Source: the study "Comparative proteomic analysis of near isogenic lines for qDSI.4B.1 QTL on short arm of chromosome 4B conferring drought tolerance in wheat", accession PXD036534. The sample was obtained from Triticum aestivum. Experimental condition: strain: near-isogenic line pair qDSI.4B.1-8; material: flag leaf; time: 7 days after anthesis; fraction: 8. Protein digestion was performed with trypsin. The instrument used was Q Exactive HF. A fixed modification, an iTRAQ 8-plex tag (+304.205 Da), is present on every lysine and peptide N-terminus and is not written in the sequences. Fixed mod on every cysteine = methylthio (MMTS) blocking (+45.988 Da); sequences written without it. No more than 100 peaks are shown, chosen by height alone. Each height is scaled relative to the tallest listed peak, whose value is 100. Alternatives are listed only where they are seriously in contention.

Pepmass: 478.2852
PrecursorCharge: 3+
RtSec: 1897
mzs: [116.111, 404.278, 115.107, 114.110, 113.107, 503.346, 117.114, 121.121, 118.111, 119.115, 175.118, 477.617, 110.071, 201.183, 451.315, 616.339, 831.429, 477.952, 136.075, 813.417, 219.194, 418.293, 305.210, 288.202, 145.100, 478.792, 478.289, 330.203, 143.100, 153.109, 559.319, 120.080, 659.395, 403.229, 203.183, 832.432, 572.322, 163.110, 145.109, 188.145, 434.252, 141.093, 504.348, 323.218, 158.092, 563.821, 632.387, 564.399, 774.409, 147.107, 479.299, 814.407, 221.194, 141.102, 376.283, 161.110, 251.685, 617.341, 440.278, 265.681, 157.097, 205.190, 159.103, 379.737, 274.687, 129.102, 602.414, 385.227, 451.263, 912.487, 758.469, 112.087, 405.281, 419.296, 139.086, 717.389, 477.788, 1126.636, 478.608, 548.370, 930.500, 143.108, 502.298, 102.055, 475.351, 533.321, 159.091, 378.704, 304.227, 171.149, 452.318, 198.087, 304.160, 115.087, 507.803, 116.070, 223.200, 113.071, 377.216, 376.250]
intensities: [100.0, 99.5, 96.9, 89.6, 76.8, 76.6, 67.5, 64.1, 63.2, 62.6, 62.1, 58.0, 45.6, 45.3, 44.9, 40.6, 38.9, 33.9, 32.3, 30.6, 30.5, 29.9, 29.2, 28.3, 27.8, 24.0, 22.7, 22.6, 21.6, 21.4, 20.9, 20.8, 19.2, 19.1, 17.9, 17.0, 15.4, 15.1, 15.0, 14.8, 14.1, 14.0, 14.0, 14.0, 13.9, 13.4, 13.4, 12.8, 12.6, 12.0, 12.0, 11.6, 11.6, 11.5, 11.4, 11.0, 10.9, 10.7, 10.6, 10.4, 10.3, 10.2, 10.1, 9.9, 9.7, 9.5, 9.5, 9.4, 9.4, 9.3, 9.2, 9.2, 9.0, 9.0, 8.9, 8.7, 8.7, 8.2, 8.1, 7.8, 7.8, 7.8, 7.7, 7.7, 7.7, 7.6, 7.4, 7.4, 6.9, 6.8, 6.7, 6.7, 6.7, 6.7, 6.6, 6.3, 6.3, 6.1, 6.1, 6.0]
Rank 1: VVVGGTGGVVER (99%)
Theoretical neutral mass: 1431.8352 Da; Precursor error: -1.0 ppm; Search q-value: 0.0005; Precursor neutral mass: 1431.834 Da; Residues whose order the peaks leave open: none
Explained peaks: y1 175.12, y2 304.16, y3 403.23, y4 502.30, y5 559.32, y6 616.34, y7 717.39, y8 774.41, y9 831.43, y10 930.50, b1 404.28, b2 503.35, b3 602.41, y1-NH3 158.09, y8-H2O++ 378.70, y9-H2O 813.42, y9-NH3 814.41, y10-H2O 912.49, a1 376.28, a2 475.35, imm E 102.06, imm R-NH3 112.09, tag ion 305.21, reporter 113.11, reporter 114.11, reporter 115.11, reporter 116.11, reporter 117.11, reporter 118.11, reporter 119.12, reporter 121.12, b1 isotope 405.28, b2 isotope 504.35, y6 isotope 617.34, y9 isotope 832.43